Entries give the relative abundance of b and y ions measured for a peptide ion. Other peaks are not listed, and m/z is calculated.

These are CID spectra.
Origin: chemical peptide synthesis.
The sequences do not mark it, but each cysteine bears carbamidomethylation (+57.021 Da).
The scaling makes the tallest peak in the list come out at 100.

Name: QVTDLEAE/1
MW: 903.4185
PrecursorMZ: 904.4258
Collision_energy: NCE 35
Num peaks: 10
329.182 2 b3
348.140 1 y3
444.209 4 b4
461.224 3 y4
557.293 30 b5
576.251 8 y5
677.299 21 y6
686.336 78 b6
757.373 100 b7
776.367 8 y7

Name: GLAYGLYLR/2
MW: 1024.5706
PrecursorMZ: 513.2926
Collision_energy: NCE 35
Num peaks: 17
171.113 19 b2
175.119 6 y1
242.150 31 b3
288.203 17 y2
392.721 3 y6++
405.213 40 b4
428.240 31 y7++
451.266 37 y3
462.235 12 b5
484.782 3 y8++
564.350 15 y4
575.319 30 b6
621.372 100 y5
738.382 15 b7
784.435 76 y6
851.466 12 b8
855.472 61 y7

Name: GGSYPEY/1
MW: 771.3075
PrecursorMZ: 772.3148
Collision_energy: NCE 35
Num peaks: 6
365.146 1 b4
408.177 100 y3
462.198 3 b5
571.240 8 y4
591.241 17 b6
658.272 1 y5

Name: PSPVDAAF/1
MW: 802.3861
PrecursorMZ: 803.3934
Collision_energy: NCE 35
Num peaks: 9
282.145 2 b3
381.213 28 b4
423.187 1 y4
496.240 53 b5
522.256 2 y5
567.277 38 b6
619.309 100 y6
638.314 99 b7
706.341 2 y7

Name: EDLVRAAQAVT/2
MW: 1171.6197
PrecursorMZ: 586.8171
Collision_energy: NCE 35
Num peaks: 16
219.134 2 y2
290.171 1 y3
358.161 1 b3
418.230 2 y4
442.235 2 b8++
457.229 1 b4
464.782 1 y9++
477.754 56 b9++
527.288 100 b10++
560.304 2 y6
613.330 2 b5
716.405 3 y7
755.405 5 b7
883.463 7 b8
954.500 16 b9
1053.569 3 b10